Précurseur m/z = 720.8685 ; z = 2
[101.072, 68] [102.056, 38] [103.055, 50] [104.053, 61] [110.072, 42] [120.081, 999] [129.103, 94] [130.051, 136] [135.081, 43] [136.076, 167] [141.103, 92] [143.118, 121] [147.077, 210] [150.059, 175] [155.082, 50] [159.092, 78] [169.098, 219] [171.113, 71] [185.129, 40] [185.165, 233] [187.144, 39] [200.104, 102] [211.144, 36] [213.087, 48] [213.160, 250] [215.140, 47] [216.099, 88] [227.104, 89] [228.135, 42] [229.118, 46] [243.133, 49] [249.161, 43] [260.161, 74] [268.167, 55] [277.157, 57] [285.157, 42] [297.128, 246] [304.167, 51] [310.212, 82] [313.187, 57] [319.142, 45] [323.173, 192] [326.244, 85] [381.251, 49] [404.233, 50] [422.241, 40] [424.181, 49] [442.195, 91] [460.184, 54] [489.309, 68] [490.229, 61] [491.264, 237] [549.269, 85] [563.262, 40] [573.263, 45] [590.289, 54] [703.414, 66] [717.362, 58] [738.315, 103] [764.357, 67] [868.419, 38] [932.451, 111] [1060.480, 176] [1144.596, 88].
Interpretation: IVPAPGPAP[Oxidation]EAQFM
ID confidence: 0.35
Next best: something unlisted - 0.65
Precursor neutral mass: 1439.722 Da
Fragment assignments:
[101.072, 68](imm. Q) [102.056, 38](imm. E) [103.055, 50](?) [104.053, 61](imm. M) [110.072, 42](?) [120.081, 999](imm. F) [129.103, 94](?) [130.051, 136](?) [135.081, 43](?) [136.076, 167](?) [141.103, 92](?) [143.118, 121](?) [147.077, 210](?) [150.059, 175](y1) [155.082, 50](?) [159.092, 78](?) [169.098, 219](?) [171.113, 71](?) [185.129, 40](?) [185.165, 233](a2) [187.144, 39](?) [200.104, 102](?) [211.144, 36](?) [213.087, 48](?) [213.160, 250](b2) [215.140, 47](?) [216.099, 88](?) [227.104, 89](?) [228.135, 42](?) [229.118, 46](?) [243.133, 49](?) [249.161, 43](?) [260.161, 74](?) [268.167, 55](int. VPA) [277.157, 57](?) [285.157, 42](?) [297.128, 246](y2) [304.167, 51](?) [310.212, 82](b3) [313.187, 57](?) [319.142, 45](?) [323.173, 192](int. PAPG) [326.244, 85](?) [381.251, 49](b4) [404.233, 50](?) [422.241, 40](?) [424.181, 49](?) [442.195, 91](int. P[Oxidation]EAQ) [460.184, 54](?) [489.309, 68](?) [490.229, 61](?) [491.264, 237](int. PAPGPA) [549.269, 85](?) [563.262, 40](?) [573.263, 45](?) [590.289, 54](?) [703.414, 66](b8) [717.362, 58](?) [738.315, 103](y6) [764.357, 67](?) [868.419, 38](?) [932.451, 111](?) [1060.480, 176](y10) [1144.596, 88](b12).

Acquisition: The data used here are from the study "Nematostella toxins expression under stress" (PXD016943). The sample derives from Nematostella vectensis. Peptides were produced with trypsin as the protease. Acquisition: HCD on Q Exactive.